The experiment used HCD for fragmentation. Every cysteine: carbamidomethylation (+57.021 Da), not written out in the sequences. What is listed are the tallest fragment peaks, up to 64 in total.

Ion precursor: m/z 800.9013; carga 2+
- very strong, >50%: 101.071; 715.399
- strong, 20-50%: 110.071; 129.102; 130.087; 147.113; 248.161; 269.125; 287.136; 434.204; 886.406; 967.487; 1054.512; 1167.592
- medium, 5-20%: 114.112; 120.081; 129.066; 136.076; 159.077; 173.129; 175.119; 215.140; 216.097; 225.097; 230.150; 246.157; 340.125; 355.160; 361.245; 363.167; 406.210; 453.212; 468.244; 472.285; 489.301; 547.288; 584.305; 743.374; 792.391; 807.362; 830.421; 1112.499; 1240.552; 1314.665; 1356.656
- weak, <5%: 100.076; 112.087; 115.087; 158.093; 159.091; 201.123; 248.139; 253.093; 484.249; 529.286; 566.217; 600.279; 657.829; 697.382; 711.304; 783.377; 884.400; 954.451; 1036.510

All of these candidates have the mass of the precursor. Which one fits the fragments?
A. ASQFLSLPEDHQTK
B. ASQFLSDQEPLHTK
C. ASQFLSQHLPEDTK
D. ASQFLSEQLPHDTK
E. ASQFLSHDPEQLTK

Option E. Number of matched b and y ions: 13 for A, 13 for B, 13 for C, 13 for D and 20 for E.

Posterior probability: 0.99
Interpreted peaks: y1 (147.113); y2 (248.161); y3 (361.245); y4 (489.301); y6 (715.399); y7 (830.421); y8 (967.487); y8 2+ (484.249); y9 (1054.512); y10 (1167.592); y10 2+ (584.305); y11 (1314.665); y11 2+ (657.829); b2 (159.077); b3 (287.136); b4 (434.204); b5 (547.288); b8 (886.406); b10 (1112.499); b11 (1240.552); y1-H2O (129.102); y1-NH3 (130.087); y2-H2O (230.150); y4-NH3 (472.285); y6-H2O (697.382); y9-H2O (1036.510); b3-H2O (269.125); b5-H2O (529.286); a4 (406.210); p-NH3 2+ (792.391); int LS-CO (173.129); int LS (201.123); int LT (215.140); int SQ (216.097); int SH (225.097); int HD (253.093); int SHD (340.125); int PEQ (355.160); int SQF (363.167); int LSHD (453.212); int PEQL (468.244); immonium Q (101.071); immonium H (110.071); immonium F (120.081)